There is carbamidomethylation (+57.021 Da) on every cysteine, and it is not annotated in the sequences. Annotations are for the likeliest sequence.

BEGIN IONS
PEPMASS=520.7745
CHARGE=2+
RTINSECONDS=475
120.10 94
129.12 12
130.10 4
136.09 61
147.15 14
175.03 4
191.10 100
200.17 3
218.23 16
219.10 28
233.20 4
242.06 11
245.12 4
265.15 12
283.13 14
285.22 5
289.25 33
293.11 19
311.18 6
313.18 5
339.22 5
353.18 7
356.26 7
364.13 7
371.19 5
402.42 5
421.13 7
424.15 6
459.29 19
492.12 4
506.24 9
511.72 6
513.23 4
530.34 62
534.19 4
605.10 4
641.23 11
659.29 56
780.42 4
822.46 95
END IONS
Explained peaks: {"147.15": "y1 +K", "218.23": "y2 +A", "289.25": "y3 +A", "402.42": "y4 +I", "459.29": "y5 +G", "530.34": "y6 +A", "659.29": "y7 +E", "822.46": "y8 +Y", "219.10": "b2 +AF", "129.12": "y1-H2O", "200.17": "y2-H2O", "513.23": "y6-NH3", "364.13": "b3-H2O", "191.10": "a2", "120.10": "F immonium", "136.09": "Y immonium"}
Suggested sequence: AFYEAGIAAK, probability 0.99
Calculated monoisotopic mass: 1039.5338 Da; Bond coverage: 8 of 9; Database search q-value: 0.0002; Stretches of unproven order: A1-F2

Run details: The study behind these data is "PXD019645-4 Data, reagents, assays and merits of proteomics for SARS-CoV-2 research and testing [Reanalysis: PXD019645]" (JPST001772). Cell lysates digested, fractionated, analysed by LC-MS/MS on an Orbitrap Fusion Lumos. The protease used was trypsin. Instrument used: Orbitrap Fusion Lumos. MS2 resolution: low (0.5 m/z tolerance).